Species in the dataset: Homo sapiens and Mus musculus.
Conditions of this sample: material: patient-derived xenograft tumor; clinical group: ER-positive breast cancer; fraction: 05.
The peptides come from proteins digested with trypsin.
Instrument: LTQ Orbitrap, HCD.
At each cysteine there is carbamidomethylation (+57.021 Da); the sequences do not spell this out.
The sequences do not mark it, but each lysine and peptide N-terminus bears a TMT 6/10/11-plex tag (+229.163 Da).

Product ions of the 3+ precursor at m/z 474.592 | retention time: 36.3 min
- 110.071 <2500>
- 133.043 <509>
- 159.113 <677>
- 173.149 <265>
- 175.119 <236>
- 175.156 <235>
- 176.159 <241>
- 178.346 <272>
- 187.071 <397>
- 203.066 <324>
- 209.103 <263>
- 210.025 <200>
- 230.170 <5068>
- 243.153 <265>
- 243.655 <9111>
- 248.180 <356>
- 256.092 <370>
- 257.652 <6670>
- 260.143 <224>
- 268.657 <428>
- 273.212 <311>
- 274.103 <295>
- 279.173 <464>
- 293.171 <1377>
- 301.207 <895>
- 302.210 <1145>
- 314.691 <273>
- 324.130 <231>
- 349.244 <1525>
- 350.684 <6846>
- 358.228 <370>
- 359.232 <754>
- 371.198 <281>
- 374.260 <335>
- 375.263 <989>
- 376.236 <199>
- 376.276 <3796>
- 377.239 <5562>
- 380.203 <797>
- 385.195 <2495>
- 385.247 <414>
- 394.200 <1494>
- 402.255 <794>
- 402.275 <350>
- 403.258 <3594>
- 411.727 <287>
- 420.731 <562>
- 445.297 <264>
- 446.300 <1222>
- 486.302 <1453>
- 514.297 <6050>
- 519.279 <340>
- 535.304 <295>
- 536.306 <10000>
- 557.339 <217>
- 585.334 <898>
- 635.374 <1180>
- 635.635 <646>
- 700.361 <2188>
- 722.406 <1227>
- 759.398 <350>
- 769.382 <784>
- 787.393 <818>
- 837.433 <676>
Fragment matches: 110.071 (imm(H)); 133.043 (imm(C(cam))); 187.071 (AD internal); 203.066 (DS internal); 209.103 (HA internal); 230.170 (cleaved tag); 256.092 (ADS-H2O internal); 257.652 (b2^2); 260.143 (y2-NH3^2); 268.657 (y2^2); 274.103 (ADS internal); 293.171 (b3^2); 324.130 (HAD internal); 349.244 (a1); 350.684 (b4^2); 376.276 (y1); 377.239 (b1); 385.195 (b5-H2O^2); 394.200 (b5^2); 486.302 (a2); 514.297 (b2); 519.279 (y2-NH3); 536.306 (y2); 557.339 (a3); 585.334 (b3); 635.374 (y3); 700.361 (b4); 722.406 (y4); 759.398 (a5); 769.382 (b5-H2O); 787.393 (b5); 837.433 (y5)
Top candidate: FHADSVCK
Confidence: 0.99
Chemical formula: C57[13C]8H102N14[15N]2O17S | Theoretical neutral mass: 1420.7539 Da | Intensity explained: 71% | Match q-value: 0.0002 | Precursor neutral mass: 1420.754 Da | Residues whose order the peaks leave open: none